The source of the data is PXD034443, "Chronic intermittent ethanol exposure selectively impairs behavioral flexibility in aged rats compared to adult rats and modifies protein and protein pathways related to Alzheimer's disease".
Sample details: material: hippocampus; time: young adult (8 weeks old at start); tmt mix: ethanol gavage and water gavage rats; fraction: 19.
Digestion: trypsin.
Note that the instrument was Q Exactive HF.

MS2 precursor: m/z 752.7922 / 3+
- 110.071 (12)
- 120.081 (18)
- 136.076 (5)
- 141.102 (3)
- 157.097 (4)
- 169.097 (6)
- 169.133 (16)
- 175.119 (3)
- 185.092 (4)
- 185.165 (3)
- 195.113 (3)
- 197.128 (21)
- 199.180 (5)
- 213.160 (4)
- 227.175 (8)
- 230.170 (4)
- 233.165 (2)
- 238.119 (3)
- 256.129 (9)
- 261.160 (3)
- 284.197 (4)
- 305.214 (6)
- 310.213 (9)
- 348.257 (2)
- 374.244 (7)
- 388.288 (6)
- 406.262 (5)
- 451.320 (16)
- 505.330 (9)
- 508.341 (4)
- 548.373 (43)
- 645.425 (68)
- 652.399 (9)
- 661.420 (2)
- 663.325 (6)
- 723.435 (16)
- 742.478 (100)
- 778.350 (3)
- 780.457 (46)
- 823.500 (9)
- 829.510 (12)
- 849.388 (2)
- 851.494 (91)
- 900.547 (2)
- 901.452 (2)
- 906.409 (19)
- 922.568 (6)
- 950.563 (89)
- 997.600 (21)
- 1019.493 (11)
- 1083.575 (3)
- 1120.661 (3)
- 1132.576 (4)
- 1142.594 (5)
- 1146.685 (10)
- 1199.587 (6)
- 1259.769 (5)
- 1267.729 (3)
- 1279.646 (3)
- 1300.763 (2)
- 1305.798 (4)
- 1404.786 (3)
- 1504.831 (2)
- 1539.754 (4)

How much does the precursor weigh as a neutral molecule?
It comes to 2255.355 Da, via (m/z − 1.00728) × 3.

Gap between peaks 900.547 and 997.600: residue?
Gap 97.053: proline (P), residue mass 97.053.

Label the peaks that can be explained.
742.478 y4+; 851.494 b6+; 950.563 b7+; 645.425 y3+; 780.457 b5+; 548.373 y2+; 997.600 y7+; 197.128 VP internal; 120.081 imm(F); 451.320 y1+; 169.133 VP-CO internal; 723.435 b4+; 829.510 y5+; 1146.685 b9+; 310.213 PVL internal; 652.399 b3+; 256.129 PAS internal; 505.330 b2+; 823.500 a6+; 169.097 PA internal; 922.568 a7+; 305.214 cleaved tag; 1259.769 b10+; 406.262 b1+; 213.160 VL internal; 185.092 SP internal; 157.097 SP-CO internal; 185.165 VL-CO internal; 141.102 PA-CO internal; 195.113 PP internal; 238.119 PAS-H2O internal; 900.547 y6+

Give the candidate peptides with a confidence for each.
(+304.21)-TVFAGAVPVLPASPPPK(+304.21) 99%

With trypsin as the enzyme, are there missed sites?
No missed cleavages.

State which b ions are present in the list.
b1, b2, b3, b4, b5, b6, b7, b9 and b10.

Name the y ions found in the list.
y1, y2, y3, y4, y5, y6 and y7.

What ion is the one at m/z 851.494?
m/z 851.494 is assigned as b6+, that is, the first 6 residues (TVFAGA), charge 1+.